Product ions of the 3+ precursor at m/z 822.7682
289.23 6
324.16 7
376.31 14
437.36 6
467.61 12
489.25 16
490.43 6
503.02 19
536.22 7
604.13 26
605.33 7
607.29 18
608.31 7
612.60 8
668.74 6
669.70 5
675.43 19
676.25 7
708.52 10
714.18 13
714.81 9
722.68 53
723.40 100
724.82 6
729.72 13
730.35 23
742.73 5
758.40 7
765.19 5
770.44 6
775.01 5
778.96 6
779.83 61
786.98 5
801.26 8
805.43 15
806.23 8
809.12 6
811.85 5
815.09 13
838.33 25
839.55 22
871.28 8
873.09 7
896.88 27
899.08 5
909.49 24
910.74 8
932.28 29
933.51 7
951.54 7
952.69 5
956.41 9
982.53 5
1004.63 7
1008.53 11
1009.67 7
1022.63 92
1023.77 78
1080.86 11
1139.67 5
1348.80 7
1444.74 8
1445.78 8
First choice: [+229.1629]-WLSSFTAPPELVAYADSLNR (prob. 99%)
Chemical formula: C111[13C]4H173N26[15N]O33
Precursor error: +1.4 ppm
Matched intensity: 51%
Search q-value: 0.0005
Order taken from the database: W1-F5, P8-L11, S17-L18, N19-R20
Ions assigned:
289.23 6 y2
324.16 7 unknown
376.31 14 unknown
437.36 6 unknown
467.61 12 unknown
489.25 16 y4
490.43 6 y4+i
503.02 19 unknown
536.22 7 unknown
604.13 26 y5
605.33 7 y5+i
607.29 18 unknown
608.31 7 unknown
612.60 8 unknown
668.74 6 unknown
669.70 5 unknown
675.43 19 y6
676.25 7 y6+i
708.52 10 unknown
714.18 13 unknown
714.81 9 unknown
722.68 53 y13²⁺
723.40 100 unknown
724.82 6 unknown
729.72 13 unknown
730.35 23 b11²⁺
742.73 5 unknown
758.40 7 y14²⁺
765.19 5 unknown
770.44 6 b12-H2O²⁺
775.01 5 unknown
778.96 6 unknown
779.83 61 b12²⁺
786.98 5 unknown
801.26 8 unknown
805.43 15 unknown
806.23 8 unknown
809.12 6 y15²⁺
811.85 5 unknown
815.09 13 b13²⁺
838.33 25 y7
839.55 22 unknown
871.28 8 unknown
873.09 7 unknown
896.88 27 b14²⁺
899.08 5 unknown
909.49 24 y8
910.74 8 unknown
932.28 29 b15²⁺
933.51 7 unknown
951.54 7 b6
952.69 5 unknown
956.41 9 unknown
982.53 5 unknown
1004.63 7 b7-H2O
1008.53 11 y9
1009.67 7 y9+i
1022.63 92 b7
1023.77 78 unknown
1080.86 11 b18-H2O²⁺
1139.67 5 unknown
1348.80 7 unknown
1444.74 8 y13
1445.78 8 y13+i

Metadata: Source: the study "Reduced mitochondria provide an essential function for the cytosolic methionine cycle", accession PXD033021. The sample analysed here came from Paratrimastix pyriformis. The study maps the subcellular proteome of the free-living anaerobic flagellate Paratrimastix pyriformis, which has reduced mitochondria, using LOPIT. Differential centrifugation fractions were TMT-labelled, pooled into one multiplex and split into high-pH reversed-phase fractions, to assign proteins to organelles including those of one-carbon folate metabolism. Sample details: material: cells; tmt channels: differential centrifugation subcellular fractions (LOPIT). Digest: trypsin. Spectra from Orbitrap Fusion, fragmentation method CID. The fragment scans are low resolution (about ±0.5 m/z).